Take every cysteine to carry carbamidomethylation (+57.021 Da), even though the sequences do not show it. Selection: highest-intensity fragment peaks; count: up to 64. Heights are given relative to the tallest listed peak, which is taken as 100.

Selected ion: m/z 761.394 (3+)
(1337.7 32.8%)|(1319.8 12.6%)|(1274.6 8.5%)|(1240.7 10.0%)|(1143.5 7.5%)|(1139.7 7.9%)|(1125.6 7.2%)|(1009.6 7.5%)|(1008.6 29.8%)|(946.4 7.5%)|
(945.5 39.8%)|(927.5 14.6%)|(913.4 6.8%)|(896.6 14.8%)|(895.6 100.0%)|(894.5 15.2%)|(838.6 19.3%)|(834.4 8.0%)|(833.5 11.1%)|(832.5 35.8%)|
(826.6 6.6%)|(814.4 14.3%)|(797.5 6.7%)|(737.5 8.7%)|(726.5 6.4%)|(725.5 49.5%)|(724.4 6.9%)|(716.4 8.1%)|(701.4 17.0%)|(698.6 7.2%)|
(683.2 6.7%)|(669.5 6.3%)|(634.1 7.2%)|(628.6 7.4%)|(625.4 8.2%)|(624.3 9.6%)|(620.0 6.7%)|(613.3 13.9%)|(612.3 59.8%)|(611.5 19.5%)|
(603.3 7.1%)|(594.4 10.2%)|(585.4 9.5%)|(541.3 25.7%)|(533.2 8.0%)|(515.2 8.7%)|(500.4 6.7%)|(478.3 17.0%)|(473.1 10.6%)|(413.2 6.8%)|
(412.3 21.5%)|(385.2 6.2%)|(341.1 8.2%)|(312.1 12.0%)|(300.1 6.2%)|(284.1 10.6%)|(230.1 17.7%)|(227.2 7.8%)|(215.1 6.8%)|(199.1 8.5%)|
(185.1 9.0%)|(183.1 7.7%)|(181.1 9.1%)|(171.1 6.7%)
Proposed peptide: TQTSDPAMLPTMIGLLAEAGVR[Label:13C(6)15N(4)] [99%]
Calculated mass: 2281.1686 Da | Explained intensity: 72% | Source protein: D-3-phosphoglycerate dehydrogenase (PHGDH, O43175) | Species: Homo sapiens | Precursor neutral mass: 2281.160 Da | Residues the ladder does not order: T1-Q2, T3-D5, P6-A7
Ion assignments: 171.1: y3++, 185.1: y1, 230.1: b2, 284.1: y2, 341.1: y3, 412.3: y4, 413.2: y4 isotope, 515.2: b5-H2O, 533.2: b5, 541.3: y5, 594.4: y6-H2O, 612.3: y6, 613.3: y6 isotope, 669.5: y13++, 683.2: b7-H2O, 701.4: b7, 725.5: y7, 726.5: y7 isotope, 814.4: b8-H2O, 832.5: b8, 833.5: b8 isotope, 838.6: y8, 895.6: y9, 896.6: y9 isotope, 945.5: b9, 946.4: b9 isotope, 1008.6: y10, 1009.6: y10 isotope, 1125.6: b11-H2O, 1139.7: y11, 1143.5: b11, 1240.7: y12, 1274.6: b12, 1319.8: y13-H2O, 1337.7: y13

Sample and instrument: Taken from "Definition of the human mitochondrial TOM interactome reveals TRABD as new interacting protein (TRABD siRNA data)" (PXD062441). Sample species: Homo sapiens. Proteolysis: trypsin. Fragmentation was carried out by HCD, with Orbitrap Ascend as the instrument. MS2 resolution: low (0.5 m/z tolerance).